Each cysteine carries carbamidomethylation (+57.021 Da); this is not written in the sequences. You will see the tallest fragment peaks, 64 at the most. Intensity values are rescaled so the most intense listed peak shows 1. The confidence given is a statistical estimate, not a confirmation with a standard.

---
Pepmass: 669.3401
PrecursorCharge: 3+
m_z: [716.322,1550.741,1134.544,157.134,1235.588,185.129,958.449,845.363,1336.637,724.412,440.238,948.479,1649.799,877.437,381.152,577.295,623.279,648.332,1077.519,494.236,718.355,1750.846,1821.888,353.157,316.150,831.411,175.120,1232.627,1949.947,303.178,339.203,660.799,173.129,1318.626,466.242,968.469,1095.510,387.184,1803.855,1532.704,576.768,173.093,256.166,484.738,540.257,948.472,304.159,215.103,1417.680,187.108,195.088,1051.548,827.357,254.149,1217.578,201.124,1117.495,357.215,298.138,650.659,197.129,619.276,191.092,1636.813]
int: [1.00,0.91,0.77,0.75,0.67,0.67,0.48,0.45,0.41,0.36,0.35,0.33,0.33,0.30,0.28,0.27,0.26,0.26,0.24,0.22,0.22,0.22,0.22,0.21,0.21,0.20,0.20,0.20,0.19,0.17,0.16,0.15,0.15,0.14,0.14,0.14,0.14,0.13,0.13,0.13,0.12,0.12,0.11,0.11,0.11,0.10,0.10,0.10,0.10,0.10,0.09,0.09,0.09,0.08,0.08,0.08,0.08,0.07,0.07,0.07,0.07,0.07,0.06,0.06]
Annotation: 175.120 y1+ | 303.178 y2+ | 440.238 y3+ | 577.295 y4+ | 648.332 y5+ | 877.437 y7+ | 948.479 y8+ | 1077.519 y9+ | 1134.544 y10+ | 1235.588 y11+ | 1336.637 y12+ | 718.355 y13++ | 1550.741 y14+ | 1649.799 y15+ | 1750.846 y16+ | 1821.888 y17+ | 185.129 b2+ | 256.166 b3+ | 357.215 b4+ | 1217.578 y11-H2O+ | 1318.626 y12-H2O+ | 1417.680 y13-H2O+ | 339.203 b4-H2O+ | 157.134 a2+ | 173.093 internal-AT | 173.129 internal-TV-CO | 187.108 internal-VD-CO | 201.124 internal-TV | 215.103 internal-VD | 298.138 internal-TVD-H2O | 316.150 internal-TVD
Shortlist: {"ALATVDVTTGEATQAHHQR": "very high"}
Mods: none
Formula: C83H136N28O30
Calculated mass: 2004.9977 Da
Mass error: +0.4 ppm
Share of listed intensity explained: 59%
Bonds covered: 16 of 18
Source protein: Chorismate synthase (aroC, A0ABY3ZBI2)
Observed mass: 2004.998 Da

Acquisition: Organism(s): Streptomyces rimosus subsp. rimosus. Experimental condition: material: cells. Proteins were cut into peptides with trypsin. Instrument | Q Exactive HF. Fragment m/z values are singly charged equivalents where a charge could be assigned, and as recorded otherwise.